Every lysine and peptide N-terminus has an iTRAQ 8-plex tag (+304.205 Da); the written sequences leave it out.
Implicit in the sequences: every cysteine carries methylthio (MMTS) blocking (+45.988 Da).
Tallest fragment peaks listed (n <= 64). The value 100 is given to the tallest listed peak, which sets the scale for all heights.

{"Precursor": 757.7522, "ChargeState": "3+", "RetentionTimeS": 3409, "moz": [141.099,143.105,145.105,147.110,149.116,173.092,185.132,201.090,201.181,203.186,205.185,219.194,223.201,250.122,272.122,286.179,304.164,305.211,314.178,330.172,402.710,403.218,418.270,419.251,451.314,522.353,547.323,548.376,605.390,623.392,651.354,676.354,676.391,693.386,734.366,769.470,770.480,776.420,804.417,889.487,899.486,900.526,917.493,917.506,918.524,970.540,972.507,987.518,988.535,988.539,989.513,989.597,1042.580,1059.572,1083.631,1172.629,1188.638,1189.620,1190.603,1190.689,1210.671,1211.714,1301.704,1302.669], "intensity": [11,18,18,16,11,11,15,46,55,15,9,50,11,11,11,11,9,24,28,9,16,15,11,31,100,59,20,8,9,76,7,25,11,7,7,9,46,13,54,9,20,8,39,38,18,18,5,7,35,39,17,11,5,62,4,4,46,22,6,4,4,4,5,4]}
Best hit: NQEQLAAELAEFTAK, probability 0.99
Elemental formula: C86[13C]14H163N25[15N]2O32 | Error: -0.9 ppm | Matched intensity: 53% | Bond coverage: 13 of 14 | Organism: Homo sapiens | Precursor neutral mass: 2270.235 Da | Order not fixed by the main ion series: A10-E11
Explained peaks: 451.314: y1 +K; 522.353: y2 +A; 623.392: y3 +T; 770.480: y4 +F; 970.540: y6 +AE; 1083.631: y7 +L; 419.251: b1 +N; 547.323: b2 +Q; 676.354: b3 +E; 804.417: b4 +Q; 917.493: b5 +L; 988.535: b6 +A; 1059.572: b7 +A; 1188.638: b8 +E; 1301.704: b9 +L; 605.390: y3-H2O; 899.486: b5-H2O; 776.420: a4; 173.092: internal TA; 272.122: internal AAE; 305.211: tag ion

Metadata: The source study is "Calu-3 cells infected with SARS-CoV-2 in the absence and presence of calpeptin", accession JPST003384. Source organism: Homo sapiens. Digestion was done with trypsin. Run on TripleTOF 5600.